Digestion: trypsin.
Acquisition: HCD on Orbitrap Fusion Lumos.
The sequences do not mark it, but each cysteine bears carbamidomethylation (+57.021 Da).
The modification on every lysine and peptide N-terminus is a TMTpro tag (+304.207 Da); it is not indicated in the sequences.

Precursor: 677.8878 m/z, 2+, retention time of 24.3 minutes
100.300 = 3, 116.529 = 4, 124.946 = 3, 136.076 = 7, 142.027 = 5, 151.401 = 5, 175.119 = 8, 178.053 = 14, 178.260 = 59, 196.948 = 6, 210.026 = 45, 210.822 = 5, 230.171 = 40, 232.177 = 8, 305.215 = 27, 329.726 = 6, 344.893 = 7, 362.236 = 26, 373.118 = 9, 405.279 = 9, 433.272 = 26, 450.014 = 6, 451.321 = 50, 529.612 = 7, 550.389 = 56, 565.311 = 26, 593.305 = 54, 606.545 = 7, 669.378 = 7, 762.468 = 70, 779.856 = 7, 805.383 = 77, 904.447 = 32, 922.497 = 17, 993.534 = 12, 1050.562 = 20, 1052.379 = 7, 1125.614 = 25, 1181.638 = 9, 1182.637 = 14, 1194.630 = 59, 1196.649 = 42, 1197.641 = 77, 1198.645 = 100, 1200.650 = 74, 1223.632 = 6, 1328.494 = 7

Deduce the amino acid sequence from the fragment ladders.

Taking the precursor at m/z 677.8878 with its charge of 2+, we get a neutral mass of 1353.761 Da.

Reading from the C-terminal end, the y series starts at water plus a proton (19.018):
y1 451.321: +432.303 = K(+304.21)
y2 550.389: +99.068 = V
y4 762.468: +212.079 = possibly D + P
y5 922.497: +160.029 = C(+57.02)
y6 993.534: +71.037 = A
From the last y ion up to MH+: 361.23 = G with the terminal +304.21

Series: b; read from: N-terminus; start: a proton (1.007):
b1 362.236: +361.229 = G with the terminal +304.21
b2 433.272: +71.036 = A
b3 593.305: +160.033 = C(+57.02)
b5 805.383: +212.078 = possibly D + P
b6 904.447: +99.064 = V
Delta mass, final b ion to full peptide (MH+ minus water): 432.31 = K(+304.21)

So far the sequence reads GAC<gap 212.078>VK, with masses in place of the unread parts.

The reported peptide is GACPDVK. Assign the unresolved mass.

PD weighs 212.080, for the gap of 212.078.
Its calculated mass is 1353.757 Da, and the precursor gives 1353.761.

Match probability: 0.99
Peak annotations: 305.215 [intact tag]; 362.236 [b1+]; 373.118 [internal CPD]; 405.279 [a2+]; 433.272 [b2+]; 451.321 [y1+]; 550.389 [y2+]; 565.311 [a3+]; 593.305 [b3+]; 669.378 [precursor-NH3++]; 762.468 [y4+]; 805.383 [b5+]; 904.447 [b6+]; 922.497 [y5+]; 993.534 [y6+]